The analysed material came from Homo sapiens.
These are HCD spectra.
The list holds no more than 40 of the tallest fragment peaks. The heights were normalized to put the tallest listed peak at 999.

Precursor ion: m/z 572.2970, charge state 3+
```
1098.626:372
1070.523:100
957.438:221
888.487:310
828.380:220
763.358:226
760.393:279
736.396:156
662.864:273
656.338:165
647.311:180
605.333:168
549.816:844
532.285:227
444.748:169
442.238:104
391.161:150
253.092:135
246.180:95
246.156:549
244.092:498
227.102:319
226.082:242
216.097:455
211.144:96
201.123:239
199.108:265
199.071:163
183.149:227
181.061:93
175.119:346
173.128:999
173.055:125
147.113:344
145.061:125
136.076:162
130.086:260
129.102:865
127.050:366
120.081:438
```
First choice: NEFPEPIKLDKNDR (99%)
Modified residues: none; Error: +0.3 ppm; Bond coverage: 8 of 13; Source protein: Ras-related protein Rab-7a (RAB7A, P51149); Residues: 184-197; Observed mass: 1713.869 Da; Order not fixed by the main ion series: N1-E2, P4-E5, P6-I7, K11-D13
Fragment assignments:
imm(F): 120.081
y1: 175.119
internal-PI-CO: 183.149
internal-PE-CO: 199.108
internal-PI: 211.144
a2: 216.097
b2-H2O: 226.082
internal-PE: 227.102
b2: 244.092
b3: 391.161
y7²⁺: 444.748
y4: 532.285
y9²⁺: 549.816
y10-H2O²⁺: 605.333
y5: 647.311
y11²⁺: 662.864
y12²⁺: 736.396
y6: 760.393
y7: 888.487
y9: 1098.626